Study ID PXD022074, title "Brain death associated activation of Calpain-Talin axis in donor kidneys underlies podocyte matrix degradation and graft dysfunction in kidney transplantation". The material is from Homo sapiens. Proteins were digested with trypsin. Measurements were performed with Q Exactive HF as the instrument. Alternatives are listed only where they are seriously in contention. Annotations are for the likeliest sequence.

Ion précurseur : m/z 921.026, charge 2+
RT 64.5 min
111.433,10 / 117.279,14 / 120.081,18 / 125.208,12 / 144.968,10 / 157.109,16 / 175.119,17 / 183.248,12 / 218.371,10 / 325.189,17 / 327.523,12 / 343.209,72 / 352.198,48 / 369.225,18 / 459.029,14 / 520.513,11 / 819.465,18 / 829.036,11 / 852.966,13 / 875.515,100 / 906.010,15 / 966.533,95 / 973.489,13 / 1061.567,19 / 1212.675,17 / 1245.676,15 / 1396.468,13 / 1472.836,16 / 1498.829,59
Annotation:
120.081,F immonium
157.109,y1-18
175.119,y1
325.189,int(PGVA)
343.209,b3
352.198,y3-17
369.225,y3
819.465,y15-17^2
875.515,y7
966.533,b10
1061.567,y9
1212.675,b12
1472.836,b14
1498.829,y14
Proposed sequence: SVRPGVAIADFVIFPPR
Chance of being right: 0.90
Intensity explained: 74%
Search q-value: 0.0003
Organism: Homo sapiens